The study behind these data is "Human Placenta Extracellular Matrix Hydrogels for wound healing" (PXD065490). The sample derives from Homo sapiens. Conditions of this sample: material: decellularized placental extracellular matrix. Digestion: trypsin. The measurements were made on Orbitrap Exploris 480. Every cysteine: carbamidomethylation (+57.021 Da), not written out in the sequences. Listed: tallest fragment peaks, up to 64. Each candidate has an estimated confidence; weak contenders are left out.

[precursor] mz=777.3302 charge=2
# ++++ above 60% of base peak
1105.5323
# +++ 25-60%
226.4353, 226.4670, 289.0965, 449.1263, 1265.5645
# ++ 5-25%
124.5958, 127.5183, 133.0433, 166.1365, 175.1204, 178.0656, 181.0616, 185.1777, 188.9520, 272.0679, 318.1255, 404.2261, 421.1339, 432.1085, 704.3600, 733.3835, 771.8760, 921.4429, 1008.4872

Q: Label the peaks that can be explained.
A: y1 +R (175.1204), y4 +ATG (404.2261), y7 +TLD (733.3835), y9 +GM (921.4429), y10 +S (1008.4872), y11 +P (1105.5323), y12 +C (1265.5645), b2 +CQ (289.0965), b3 +C (449.1263), b2-NH3 (272.0679), a1 (133.0433), a3 (421.1339)

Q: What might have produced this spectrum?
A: CQCPSGMTLDATGR [99%]

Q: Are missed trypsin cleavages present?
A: No missed sites.

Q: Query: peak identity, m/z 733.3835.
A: The peak at m/z 733.3835 belongs to y7, i.e. the last 7 residues (TLDATGR), charge 1+.